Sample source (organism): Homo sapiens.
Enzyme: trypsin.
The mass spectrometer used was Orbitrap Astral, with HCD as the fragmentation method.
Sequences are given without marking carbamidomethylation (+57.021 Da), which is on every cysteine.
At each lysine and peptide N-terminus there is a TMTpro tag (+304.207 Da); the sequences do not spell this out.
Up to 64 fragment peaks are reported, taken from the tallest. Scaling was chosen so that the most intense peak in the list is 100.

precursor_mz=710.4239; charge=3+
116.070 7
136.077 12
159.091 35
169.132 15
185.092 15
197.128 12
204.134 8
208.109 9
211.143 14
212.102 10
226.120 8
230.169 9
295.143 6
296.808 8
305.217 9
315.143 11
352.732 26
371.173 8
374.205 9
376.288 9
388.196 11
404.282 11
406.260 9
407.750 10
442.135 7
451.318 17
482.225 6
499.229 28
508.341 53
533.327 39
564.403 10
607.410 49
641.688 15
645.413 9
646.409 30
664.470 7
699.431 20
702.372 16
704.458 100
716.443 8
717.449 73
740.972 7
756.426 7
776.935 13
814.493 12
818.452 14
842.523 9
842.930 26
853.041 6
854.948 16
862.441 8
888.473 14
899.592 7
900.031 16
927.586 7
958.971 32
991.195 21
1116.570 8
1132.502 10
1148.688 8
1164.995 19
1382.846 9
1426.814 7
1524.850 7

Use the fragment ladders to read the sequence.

The neutral mass is 2128.250 Da for the 3+ precursor at m/z 710.4239.

y ladder (C-terminus first), start = water + proton (19.018):
y1 451.318: +432.300 = K(+304.21)
y2 508.341: +57.023 = G
y3 607.410: +99.069 = V
y4 704.458: +97.048 = P
The whole peptide (MH+) lies 1424.80 above the last y ion, matching a gap, left open

The b ions, taken from the N-terminus, build up from a proton (1.007):
b1 404.282: +403.275 = V with the terminal +304.21
b2 533.327: +129.045 = E
b3 646.409: +113.082 = L/I
b4 717.449: +71.040 = A
b5 814.493: +97.044 = P
b6 927.586: +113.093 = L/I

Across the two ladders, b 927.586 to the complement of y 704.458: 498.22 = a gap, left open

From these steps alone: VELAPL[gap 498.22]PVGK. Any L could be I.

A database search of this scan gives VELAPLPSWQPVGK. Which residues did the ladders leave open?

- PSWQ: calculated 498.223, observed 498.22
Whole peptide: calculated 2128.254 Da, measured 2128.250.

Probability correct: 99%
Peak identities:
159.091,Imm-W
169.132,internal PV-CO
185.092,internal PS
197.128,internal PV
211.143,internal PL
226.120,internal QP
305.217,tag ion
315.143,internal WQ
352.732,y4^2
371.173,internal PSW
376.288,a1
404.282,b1
451.318,y1
499.229,internal PSWQ
508.341,y2
533.327,b2
607.410,y3
646.409,b3
699.431,b4-H2O
704.458,y4
717.449,b4
814.493,b5
899.592,a6
927.586,b6